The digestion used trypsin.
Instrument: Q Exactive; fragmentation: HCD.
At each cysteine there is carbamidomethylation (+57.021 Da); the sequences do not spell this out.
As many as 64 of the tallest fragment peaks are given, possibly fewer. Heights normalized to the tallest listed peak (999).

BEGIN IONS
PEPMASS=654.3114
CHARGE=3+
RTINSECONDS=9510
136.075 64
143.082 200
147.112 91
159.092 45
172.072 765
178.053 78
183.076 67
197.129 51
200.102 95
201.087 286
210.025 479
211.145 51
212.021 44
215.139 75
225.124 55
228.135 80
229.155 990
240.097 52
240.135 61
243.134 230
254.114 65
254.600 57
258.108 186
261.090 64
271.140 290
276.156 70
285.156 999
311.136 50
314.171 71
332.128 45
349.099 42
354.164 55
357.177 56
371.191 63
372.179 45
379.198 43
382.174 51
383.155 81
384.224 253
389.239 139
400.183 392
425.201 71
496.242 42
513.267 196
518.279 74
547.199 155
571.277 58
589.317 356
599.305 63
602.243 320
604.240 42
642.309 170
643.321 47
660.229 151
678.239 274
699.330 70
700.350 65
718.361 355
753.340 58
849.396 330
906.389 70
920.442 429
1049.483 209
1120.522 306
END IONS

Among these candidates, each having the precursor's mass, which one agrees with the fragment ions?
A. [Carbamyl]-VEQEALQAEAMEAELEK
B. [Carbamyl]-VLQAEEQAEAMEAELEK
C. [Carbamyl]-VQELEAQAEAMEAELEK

C ([Carbamyl]-VQELEAQAEAMEAELEK). b and y ion matches: 13 for A, 13 for B and 16 for C.

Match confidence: 85%
Fragment ions:
143.082 b1
147.112 y1
254.114 b2-NH3
271.140 b2
276.156 y2
314.171 internal-LEA
332.128 internal-EAM
354.164 internal-ELE-H2O
371.191 internal-QEL
372.179 internal-ELE
382.174 b3-H2O
383.155 b3-NH3
389.239 y3
400.183 b3
425.201 y7++
496.242 b4-NH3
513.267 b4
518.279 y4
589.317 y5
642.309 b5
700.350 y6-H2O
718.361 y6
849.396 y7
920.442 y8
1049.483 y9
1120.522 y10